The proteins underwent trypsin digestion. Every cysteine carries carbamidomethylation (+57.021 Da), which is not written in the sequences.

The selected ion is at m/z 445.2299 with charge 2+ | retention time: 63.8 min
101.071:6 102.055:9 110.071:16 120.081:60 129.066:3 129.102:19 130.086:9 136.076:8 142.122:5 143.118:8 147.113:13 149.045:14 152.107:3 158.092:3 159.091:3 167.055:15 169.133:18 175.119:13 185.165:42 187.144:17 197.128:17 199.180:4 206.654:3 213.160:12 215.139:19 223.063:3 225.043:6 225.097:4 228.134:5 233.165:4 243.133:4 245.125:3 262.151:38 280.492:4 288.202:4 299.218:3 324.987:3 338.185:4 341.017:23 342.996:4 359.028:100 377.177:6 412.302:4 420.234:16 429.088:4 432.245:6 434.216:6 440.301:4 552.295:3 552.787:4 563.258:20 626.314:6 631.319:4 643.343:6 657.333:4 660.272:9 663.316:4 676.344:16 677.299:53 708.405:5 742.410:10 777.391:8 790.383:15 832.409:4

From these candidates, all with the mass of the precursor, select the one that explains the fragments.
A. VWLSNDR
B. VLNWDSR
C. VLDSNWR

Best fit: B

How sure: almost certain
Marked peaks:
- y1-NH3, 158.092
- imm. W, 159.091
- y1, 175.119
- a2, 185.165
- b2, 213.160
- y2-NH3, 245.125
- y2, 262.151
- y3, 377.177
- y4, 563.258
- y5-NH3, 660.272
- y5, 677.299
- y6, 790.383